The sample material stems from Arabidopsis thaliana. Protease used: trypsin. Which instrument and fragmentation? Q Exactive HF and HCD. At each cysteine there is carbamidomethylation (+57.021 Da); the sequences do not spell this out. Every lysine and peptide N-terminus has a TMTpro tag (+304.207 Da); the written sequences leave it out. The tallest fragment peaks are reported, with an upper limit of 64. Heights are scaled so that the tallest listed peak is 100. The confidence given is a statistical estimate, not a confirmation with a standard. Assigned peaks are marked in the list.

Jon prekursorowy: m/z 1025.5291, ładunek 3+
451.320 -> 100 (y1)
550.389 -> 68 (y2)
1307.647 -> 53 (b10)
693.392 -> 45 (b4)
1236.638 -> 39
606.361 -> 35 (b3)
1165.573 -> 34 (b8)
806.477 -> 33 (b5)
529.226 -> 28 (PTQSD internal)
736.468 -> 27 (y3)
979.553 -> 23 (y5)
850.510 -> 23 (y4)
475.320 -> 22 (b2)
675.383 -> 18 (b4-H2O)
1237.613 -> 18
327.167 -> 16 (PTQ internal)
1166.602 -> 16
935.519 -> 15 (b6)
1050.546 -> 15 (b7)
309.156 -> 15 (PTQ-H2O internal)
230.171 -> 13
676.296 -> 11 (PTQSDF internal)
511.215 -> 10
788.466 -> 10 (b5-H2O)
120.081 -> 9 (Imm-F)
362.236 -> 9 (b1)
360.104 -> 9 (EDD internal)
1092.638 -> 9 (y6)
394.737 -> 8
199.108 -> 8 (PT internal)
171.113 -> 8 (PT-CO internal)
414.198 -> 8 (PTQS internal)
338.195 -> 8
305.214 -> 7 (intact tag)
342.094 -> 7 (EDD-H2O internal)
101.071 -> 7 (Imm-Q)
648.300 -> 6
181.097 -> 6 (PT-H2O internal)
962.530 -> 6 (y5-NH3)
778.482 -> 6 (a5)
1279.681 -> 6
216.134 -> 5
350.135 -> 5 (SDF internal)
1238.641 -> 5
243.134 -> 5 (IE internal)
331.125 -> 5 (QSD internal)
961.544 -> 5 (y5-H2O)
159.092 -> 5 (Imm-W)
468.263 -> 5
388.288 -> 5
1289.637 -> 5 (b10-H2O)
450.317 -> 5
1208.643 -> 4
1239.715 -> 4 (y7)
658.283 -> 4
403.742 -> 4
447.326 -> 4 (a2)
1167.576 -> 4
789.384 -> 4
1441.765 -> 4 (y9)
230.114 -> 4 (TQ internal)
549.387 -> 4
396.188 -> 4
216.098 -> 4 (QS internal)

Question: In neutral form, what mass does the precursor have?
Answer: Mass (neutral) 3073.565 Da, computed as (m/z − 1.00728) × 3.

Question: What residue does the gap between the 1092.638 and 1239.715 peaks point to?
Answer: Observed 147.077, residue mass 147.068, matched to phenylalanine (F).

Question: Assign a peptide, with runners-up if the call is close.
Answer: GLMSIEDDAAPTQSDFIENWVK
Posterior probability: 99%